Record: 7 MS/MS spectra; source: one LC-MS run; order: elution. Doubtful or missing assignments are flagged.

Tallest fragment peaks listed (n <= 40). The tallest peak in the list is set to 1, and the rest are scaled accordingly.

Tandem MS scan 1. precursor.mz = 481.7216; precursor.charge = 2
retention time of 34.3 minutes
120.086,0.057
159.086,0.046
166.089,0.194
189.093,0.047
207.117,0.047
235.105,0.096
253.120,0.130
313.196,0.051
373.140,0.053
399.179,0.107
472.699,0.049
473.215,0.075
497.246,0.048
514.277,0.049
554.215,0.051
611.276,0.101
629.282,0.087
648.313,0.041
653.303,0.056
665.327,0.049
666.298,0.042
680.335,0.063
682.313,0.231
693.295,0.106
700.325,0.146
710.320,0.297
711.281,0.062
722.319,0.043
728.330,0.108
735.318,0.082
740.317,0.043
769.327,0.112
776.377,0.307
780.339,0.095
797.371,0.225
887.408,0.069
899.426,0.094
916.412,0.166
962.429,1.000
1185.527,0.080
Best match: unassigned

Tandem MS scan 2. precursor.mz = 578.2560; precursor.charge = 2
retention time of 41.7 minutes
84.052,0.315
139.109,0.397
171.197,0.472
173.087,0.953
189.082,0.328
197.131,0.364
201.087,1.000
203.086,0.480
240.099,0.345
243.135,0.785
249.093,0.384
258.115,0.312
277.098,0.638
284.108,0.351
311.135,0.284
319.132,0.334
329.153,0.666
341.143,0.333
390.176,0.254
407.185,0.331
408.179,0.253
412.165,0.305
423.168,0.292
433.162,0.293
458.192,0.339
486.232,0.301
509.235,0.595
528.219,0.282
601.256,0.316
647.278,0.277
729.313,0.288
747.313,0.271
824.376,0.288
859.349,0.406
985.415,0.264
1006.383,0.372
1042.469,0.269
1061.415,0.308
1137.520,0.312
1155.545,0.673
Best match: LEM(ox)EQQQAY
Chance of being right: 20%
Alternative assignments: EAGAQGPMGPSGP, probability 10%
Peak identities for the first candidate:
84.052,0.315 "?"
139.109,0.397 "?"
171.197,0.472 "?"
173.087,0.953 "?"
189.082,0.328 "?"
197.131,0.364 "?"
201.087,1.000 "?"
203.086,0.480 "?"
240.099,0.345 "?"
243.135,0.785 "b2+"
249.093,0.384 "?"
258.115,0.312 "?"
277.098,0.638 "?"
284.108,0.351 "?"
311.135,0.284 "?"
319.132,0.334 "?"
329.153,0.666 "?"
341.143,0.333 "?"
390.176,0.254 "b3+"
407.185,0.331 "?"
408.179,0.253 "?"
412.165,0.305 "?"
423.168,0.292 "?"
433.162,0.293 "?"
458.192,0.339 "?"
486.232,0.301 "?"
509.235,0.595 "y4+"
528.219,0.282 "?"
601.256,0.316 "?"
647.278,0.277 "b5+"
729.313,0.288 "?"
747.313,0.271 "?"
824.376,0.288 "?"
859.349,0.406 "?"
985.415,0.264 "?"
1006.383,0.372 "?"
1042.469,0.269 "?"
1061.415,0.308 "?"
1137.520,0.312 "?"
1155.545,0.673 "?"

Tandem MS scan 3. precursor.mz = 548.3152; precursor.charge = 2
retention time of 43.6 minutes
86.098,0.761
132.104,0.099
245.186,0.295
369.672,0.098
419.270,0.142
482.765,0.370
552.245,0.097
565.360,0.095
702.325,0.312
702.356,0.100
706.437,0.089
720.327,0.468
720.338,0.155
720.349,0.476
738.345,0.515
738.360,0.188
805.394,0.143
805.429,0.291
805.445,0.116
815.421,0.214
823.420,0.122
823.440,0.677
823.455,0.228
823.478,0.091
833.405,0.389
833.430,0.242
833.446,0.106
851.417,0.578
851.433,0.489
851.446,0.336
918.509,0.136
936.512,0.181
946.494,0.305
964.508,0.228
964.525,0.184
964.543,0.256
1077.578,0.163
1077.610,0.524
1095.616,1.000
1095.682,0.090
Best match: EEHRVSILI
Chance of being right: 90%
Elemental formula: C48H82N14O15
Peak identities:
86.098,0.761 "Imm-L/I"
132.104,0.099 "y1+"
245.186,0.295 "y2+"
369.672,0.098 "?"
419.270,0.142 "y7++"
482.765,0.370 "b8++"
552.245,0.097 "b4+"
565.360,0.095 "?"
702.325,0.312 "?"
702.356,0.100 "?"
706.437,0.089 "?"
720.327,0.468 "?"
720.338,0.155 "b6-H2O+"
720.349,0.476 "?"
738.345,0.515 "?"
738.360,0.188 "b6+"
805.394,0.143 "?"
805.429,0.291 "?"
805.445,0.116 "?"
815.421,0.214 "?"
823.420,0.122 "?"
823.440,0.677 "a7+"
823.455,0.228 "?"
823.478,0.091 "?"
833.405,0.389 "?"
833.430,0.242 "b7-H2O+"
833.446,0.106 "?"
851.417,0.578 "?"
851.433,0.489 "b7+"
851.446,0.336 "?"
918.509,0.136 "?"
936.512,0.181 "?"
946.494,0.305 "b8-H2O+"
964.508,0.228 "?"
964.525,0.184 "b8+"
964.543,0.256 "?"
1077.578,0.163 "?"
1077.610,0.524 "?"
1095.616,1.000 "precursor+"
1095.682,0.090 "?"

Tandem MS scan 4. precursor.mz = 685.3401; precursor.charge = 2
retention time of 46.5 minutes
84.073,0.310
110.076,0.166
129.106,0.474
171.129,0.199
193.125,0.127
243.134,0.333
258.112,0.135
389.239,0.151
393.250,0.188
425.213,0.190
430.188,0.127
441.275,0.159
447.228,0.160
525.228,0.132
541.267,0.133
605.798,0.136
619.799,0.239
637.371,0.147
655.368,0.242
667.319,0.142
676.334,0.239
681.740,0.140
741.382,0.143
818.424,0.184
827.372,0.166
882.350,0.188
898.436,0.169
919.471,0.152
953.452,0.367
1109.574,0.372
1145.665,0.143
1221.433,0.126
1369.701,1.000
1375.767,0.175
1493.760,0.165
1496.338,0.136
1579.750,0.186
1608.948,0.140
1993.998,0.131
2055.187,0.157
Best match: no confident match

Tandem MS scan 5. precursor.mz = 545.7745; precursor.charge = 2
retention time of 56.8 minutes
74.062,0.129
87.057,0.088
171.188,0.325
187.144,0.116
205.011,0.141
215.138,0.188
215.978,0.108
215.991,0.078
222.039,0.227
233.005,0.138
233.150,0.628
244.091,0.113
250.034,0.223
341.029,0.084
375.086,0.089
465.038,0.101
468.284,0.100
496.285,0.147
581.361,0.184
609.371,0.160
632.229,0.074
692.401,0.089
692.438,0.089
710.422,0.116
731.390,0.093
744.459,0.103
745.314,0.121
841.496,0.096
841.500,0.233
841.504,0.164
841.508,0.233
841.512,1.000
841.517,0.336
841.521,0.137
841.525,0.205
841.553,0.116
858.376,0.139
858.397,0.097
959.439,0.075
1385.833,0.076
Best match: NEPKEM(ox)LTL
Chance of being right: 70%
Alternative assignments: DEGVSAWITI, probability 10%
Peak identities for the first candidate:
74.062,0.129 "?"
87.057,0.088 "?"
171.188,0.325 "?"
187.144,0.116 "?"
205.011,0.141 "?"
215.138,0.188 "y2-H2O+"
215.978,0.108 "?"
215.991,0.078 "?"
222.039,0.227 "?"
233.005,0.138 "?"
233.150,0.628 "y2+"
244.091,0.113 "b2+"
250.034,0.223 "?"
341.029,0.084 "?"
375.086,0.089 "?"
465.038,0.101 "?"
468.284,0.100 "?"
496.285,0.147 "?"
581.361,0.184 "?"
609.371,0.160 "?"
632.229,0.074 "?"
692.401,0.089 "?"
692.438,0.089 "?"
710.422,0.116 "?"
731.390,0.093 "?"
744.459,0.103 "?"
745.314,0.121 "b6+"
841.496,0.096 "?"
841.500,0.233 "?"
841.504,0.164 "?"
841.508,0.233 "?"
841.512,1.000 "?"
841.517,0.336 "?"
841.521,0.137 "?"
841.525,0.205 "?"
841.553,0.116 "?"
858.376,0.139 "?"
858.397,0.097 "b7+"
959.439,0.075 "b8+"
1385.833,0.076 "?"

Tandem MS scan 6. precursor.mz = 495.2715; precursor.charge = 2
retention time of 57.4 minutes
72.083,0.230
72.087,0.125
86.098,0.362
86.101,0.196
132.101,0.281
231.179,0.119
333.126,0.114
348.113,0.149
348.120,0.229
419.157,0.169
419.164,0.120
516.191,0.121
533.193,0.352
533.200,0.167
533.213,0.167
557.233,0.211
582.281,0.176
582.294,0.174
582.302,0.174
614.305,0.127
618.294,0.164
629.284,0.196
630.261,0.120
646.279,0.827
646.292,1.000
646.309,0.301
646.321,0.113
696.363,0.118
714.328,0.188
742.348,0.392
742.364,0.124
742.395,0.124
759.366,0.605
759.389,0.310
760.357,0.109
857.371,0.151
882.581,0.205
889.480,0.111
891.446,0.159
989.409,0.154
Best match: AEM(ox)ANILVI
Chance of being right: 99%
Elemental formula: C43H76N10O14S
Peak identities:
72.083,0.230 "?"
72.087,0.125 "?"
86.098,0.362 "Imm-L/I"
86.101,0.196 "?"
132.101,0.281 "y1+"
231.179,0.119 "?"
333.126,0.114 "?"
348.113,0.149 "?"
348.120,0.229 "b3+"
419.157,0.169 "b4+"
419.164,0.120 "?"
516.191,0.121 "?"
533.193,0.352 "?"
533.200,0.167 "b5+"
533.213,0.167 "?"
557.233,0.211 "?"
582.281,0.176 "b6-CH4SO+"
582.294,0.174 "?"
582.302,0.174 "?"
614.305,0.127 "?"
618.294,0.164 "?"
629.284,0.196 "?"
630.261,0.120 "?"
646.279,0.827 "b6+"
646.292,1.000 "?"
646.309,0.301 "?"
646.321,0.113 "?"
696.363,0.118 "?"
714.328,0.188 "?"
742.348,0.392 "?"
742.364,0.124 "?"
742.395,0.124 "?"
759.366,0.605 "b7+"
759.389,0.310 "?"
760.357,0.109 "?"
857.371,0.151 "?"
882.581,0.205 "?"
889.480,0.111 "?"
891.446,0.159 "?"
989.409,0.154 "?"

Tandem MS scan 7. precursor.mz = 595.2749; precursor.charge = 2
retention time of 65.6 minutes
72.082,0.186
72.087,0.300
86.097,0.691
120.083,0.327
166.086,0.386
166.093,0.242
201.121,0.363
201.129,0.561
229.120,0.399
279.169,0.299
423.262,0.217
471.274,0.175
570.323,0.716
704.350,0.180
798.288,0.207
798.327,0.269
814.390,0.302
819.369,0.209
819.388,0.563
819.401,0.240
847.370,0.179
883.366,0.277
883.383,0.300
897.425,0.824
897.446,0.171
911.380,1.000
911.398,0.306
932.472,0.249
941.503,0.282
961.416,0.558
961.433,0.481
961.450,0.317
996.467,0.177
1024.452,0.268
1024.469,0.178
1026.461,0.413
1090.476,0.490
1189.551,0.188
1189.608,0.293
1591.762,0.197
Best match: YEETSGMLLF
Chance of being right: 85%
Elemental formula: C54H80N10O18S
Peak identities:
72.082,0.186 "?"
72.087,0.300 "?"
86.097,0.691 "Imm-L/I"
120.083,0.327 "Imm-F"
166.086,0.386 "y1+"
166.093,0.242 "?"
201.121,0.363 "?"
201.129,0.561 "?"
229.120,0.399 "?"
279.169,0.299 "y2+"
423.262,0.217 "?"
471.274,0.175 "?"
570.323,0.716 "?"
704.350,0.180 "?"
798.288,0.207 "b7+"
798.327,0.269 "?"
814.390,0.302 "?"
819.369,0.209 "?"
819.388,0.563 "?"
819.401,0.240 "?"
847.370,0.179 "?"
883.366,0.277 "?"
883.383,0.300 "a8+"
897.425,0.824 "?"
897.446,0.171 "y8+"
911.380,1.000 "b8+"
911.398,0.306 "?"
932.472,0.249 "?"
941.503,0.282 "?"
961.416,0.558 "?"
961.433,0.481 "?"
961.450,0.317 "?"
996.467,0.177 "a9+"
1024.452,0.268 "?"
1024.469,0.178 "b9+"
1026.461,0.413 "y9+"
1090.476,0.490 "?"
1189.551,0.188 "?"
1189.608,0.293 "?"
1591.762,0.197 "?"

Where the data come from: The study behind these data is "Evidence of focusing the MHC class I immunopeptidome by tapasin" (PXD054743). The biological source of the sample is Homo sapiens. Conditions of this sample: strain: LCL 721.220; material: B-lymphoblast cell line; genotype: HLA-B*44:05 W147A mutant with tapasin; extract: MHC class I immunoaffinity purified peptides, acid eluted; fraction: 1. Peptides analyzed as is, no protease digest. Run on TripleTOF 5600.